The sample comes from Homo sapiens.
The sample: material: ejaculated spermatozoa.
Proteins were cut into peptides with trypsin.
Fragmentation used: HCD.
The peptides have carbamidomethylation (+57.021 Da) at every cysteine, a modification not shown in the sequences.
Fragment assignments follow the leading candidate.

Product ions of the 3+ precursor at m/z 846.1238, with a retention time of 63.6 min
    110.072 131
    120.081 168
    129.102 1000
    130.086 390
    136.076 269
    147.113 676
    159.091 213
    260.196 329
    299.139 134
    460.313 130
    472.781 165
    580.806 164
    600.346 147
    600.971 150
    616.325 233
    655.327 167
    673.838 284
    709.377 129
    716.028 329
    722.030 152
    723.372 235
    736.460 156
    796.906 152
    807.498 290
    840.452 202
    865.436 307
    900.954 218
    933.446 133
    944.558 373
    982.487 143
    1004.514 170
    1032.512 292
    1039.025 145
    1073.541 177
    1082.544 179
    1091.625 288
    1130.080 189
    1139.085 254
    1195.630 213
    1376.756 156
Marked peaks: imm(H) = 110.072, imm(F) = 120.081, y1-H2O = 129.102, y1-NH3 = 130.086, imm(Y) = 136.076, y1 = 147.113, y2 = 260.196, y4 = 460.313, y8++ = 472.781, b9++ = 580.806, b10++ = 616.325, b11++ = 673.838, b12++ = 723.372, y6 = 736.460, b13++ = 796.906, y7 = 807.498, prec-NH3+++ = 840.452, b14++ = 865.436, b15++ = 900.954, b7 = 933.446, y8 = 944.558, b16++ = 982.487, a8 = 1004.514, b8 = 1032.512, b17++ = 1039.025, b18-H2O++ = 1073.541, b18++ = 1082.544, y9 = 1091.625, b19-H2O++ = 1130.080, b19++ = 1139.085, b20++ = 1195.630, y12 = 1376.756
Sequences that fit: {"FKEREENVKADVFHAYLSLLK": 0.99}
Mods: none; Theoretical neutral mass: 2535.3486 Da; Error: +0.4 ppm; Cleavages seen: 14 of 20; Protein match: Cullin-associated NEDD8-dissociated protein 1 (CAND1, Q86VP6); Location: 383-403; Organism: Homo sapiens; Neutral mass: 2535.350 Da; Order not fixed by the main ion series: F1-N7